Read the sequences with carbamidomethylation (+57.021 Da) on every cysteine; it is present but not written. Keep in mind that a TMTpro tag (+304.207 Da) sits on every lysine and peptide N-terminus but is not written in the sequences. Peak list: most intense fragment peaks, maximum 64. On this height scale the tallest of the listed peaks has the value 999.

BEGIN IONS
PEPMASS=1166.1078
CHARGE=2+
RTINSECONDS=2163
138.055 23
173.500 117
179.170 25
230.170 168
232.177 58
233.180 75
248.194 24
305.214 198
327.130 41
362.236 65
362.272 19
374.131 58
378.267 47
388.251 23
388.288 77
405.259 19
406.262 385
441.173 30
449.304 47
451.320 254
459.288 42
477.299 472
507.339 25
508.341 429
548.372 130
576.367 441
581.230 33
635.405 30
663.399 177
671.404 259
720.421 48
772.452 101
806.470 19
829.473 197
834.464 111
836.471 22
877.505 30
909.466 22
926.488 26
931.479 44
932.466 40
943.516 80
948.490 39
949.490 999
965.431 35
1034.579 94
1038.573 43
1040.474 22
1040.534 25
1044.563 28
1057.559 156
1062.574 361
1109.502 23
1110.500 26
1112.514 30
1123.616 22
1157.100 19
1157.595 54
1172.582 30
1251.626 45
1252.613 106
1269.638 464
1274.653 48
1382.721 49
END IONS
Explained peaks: 451.320 = y1; 508.341 = y2; 671.404 = y3; 772.452 = y4; 829.473 = y5; 943.516 = y6; 1057.559 = y7; 1172.582 = y8; 1269.638 = y9; 1382.721 = y10; 406.262 = b1; 477.299 = b2; 576.367 = b3; 663.399 = b4; 720.421 = b5; 834.464 = b6; 949.490 = b7; 1062.574 = b8; 1274.653 = b10; 926.488 = y6-NH3; 1040.534 = y7-NH3; 1251.626 = y9-H2O; 1252.613 = y9-NH3; 459.288 = b2-H2O; 931.479 = b7-H2O; 932.466 = b7-NH3; 1044.563 = b8-H2O; 378.267 = a1; 449.304 = a2; 548.372 = a3; 635.405 = a4; 806.470 = a6; 1034.579 = a8; 1157.100 = parent-H2O++; 1157.595 = parent-NH3++; 327.130 = internal-PDN; 374.131 = internal-SGND; 441.173 = internal-PDNN; 305.214 = whole tag
Peptide call: TAVSGNDIPDNNGTYGK
Assignment confidence: firm, 99%
Mods: only the fixed ones; Elemental formula: C87[13C]14H161N23[15N]4O35; Precursor mass error: +0.5 ppm; Share of listed intensity explained: 85%; Backbone bonds with an ion: 16 of 16; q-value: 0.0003; From protein: Protein kinase C delta type (Prkcd, P09215); Protein positions: 318-334; Order taken from the database: none

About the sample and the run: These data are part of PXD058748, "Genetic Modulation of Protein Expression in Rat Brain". Source organism: Rattus norvegicus. Digested with trypsin. Instrument: Orbitrap Fusion (fragmentation by HCD).